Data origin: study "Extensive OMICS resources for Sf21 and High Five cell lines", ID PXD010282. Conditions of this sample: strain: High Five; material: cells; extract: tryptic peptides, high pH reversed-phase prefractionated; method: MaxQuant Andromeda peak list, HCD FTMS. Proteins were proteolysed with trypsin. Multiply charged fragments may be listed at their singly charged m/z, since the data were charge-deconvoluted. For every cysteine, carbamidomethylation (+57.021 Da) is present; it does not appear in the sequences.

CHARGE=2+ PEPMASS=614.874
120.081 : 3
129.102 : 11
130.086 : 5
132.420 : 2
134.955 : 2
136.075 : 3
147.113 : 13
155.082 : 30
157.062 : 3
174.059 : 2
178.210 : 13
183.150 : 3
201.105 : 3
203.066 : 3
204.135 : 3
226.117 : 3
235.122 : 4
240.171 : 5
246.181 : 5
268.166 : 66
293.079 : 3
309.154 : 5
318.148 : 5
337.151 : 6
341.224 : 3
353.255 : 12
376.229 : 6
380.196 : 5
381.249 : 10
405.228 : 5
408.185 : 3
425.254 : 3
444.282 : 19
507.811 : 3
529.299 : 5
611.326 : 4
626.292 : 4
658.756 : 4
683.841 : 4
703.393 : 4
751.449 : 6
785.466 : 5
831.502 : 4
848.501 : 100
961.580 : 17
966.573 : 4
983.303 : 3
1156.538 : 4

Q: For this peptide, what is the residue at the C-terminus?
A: That is lysine (K).

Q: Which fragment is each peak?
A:
147.113	y(1)
246.181	y(2)
444.282	y(4)
751.449	y(7)
376.229	y(7)²⁺
848.501	y(8)
961.580	y(9)
155.082	b(2)
268.166	b(3)
381.249	b(4)
785.466	b(8)
129.102	y(1)-H2O
130.086	y(1)-NH3
240.171	a(3)
353.255	a(4)
405.228	int(LPHG)

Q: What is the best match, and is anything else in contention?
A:
  PGILPHGLPTVK	99%

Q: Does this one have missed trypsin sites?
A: Missed cleavages: none.

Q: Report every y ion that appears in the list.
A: y1, y2, y4, y7, y8 and y9.

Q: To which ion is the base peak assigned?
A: The peak at m/z 848.501 is the ion y(8), which here means the last 8 residues (PHGLPTVK), charge 1+.

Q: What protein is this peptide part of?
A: Cytoplasmic dynein 1 intermediate chain isoform X1 (LOC118268123, A0A9R0EBU8, Spodoptera frugiperda), residues 216 to 227 (not unique: other genes encoding it, 2).